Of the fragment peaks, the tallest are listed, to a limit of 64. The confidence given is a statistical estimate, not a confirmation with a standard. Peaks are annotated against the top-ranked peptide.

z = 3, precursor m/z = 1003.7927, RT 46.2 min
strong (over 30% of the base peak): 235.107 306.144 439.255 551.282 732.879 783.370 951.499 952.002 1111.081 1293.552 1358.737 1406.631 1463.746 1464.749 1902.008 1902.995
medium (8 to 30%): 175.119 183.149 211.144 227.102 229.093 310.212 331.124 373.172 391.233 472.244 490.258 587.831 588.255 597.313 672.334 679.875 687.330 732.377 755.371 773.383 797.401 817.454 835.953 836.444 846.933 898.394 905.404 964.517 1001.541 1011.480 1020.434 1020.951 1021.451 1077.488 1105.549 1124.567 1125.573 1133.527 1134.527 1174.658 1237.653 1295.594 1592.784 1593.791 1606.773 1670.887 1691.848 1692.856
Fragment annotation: 175.12 y1+ +R; 490.26 y4+ +SLD; 905.40 y7+ +DYH; 1020.43 y8+ +D; 1133.53 y9+ +L; 1293.55 y10+ +C[Carbamidomethyl]; 1406.63 y11+ +I; 1606.77 y13+ +TV; 1020.95 y17++; 1077.49 y18++ +I; 229.09 b3+ +GGN; 472.24 y4-H2O+; 1021.45 y17++ isotope; 1134.53 y9+ isotope
Top hit: GGNPDSNTLISDMTTVIC[Carbamidomethyl]LDDYHSLDR [90%]
Chemical formula: C124H197N35O48S2
Mass error: +2.4 ppm
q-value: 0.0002
Order taken from the database: G1-N3, P4-L9, S11-T14, T15-V16, D21-H23, S24-D26
Another precursor seems to contribute: YAAISQDSGLVPIVEPEILLDGEHGIDR, charge 3, m/z 1002.85; its peaks: 235.11 b2+; 306.14 b3+; 597.31 y5+; 783.37 y7+; 898.39 y8+; 1011.48 y9+; 1105.55 b11+; 1124.57 y10+; 1237.65 y11+; 1463.75 y13+; 1592.78 y14+; 1691.85 y15+

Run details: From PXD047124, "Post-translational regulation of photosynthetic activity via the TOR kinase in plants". Organism of origin: Nicotiana benthamiana. Experimental condition: material: leaf; treatment: biotin labelling; time: 2 h; extract: streptavidin enrichment of biotinylated proteins. The peptides result from digestion with trypsin. Acquisition details: instrument Q Exactive, fragmentation HCD.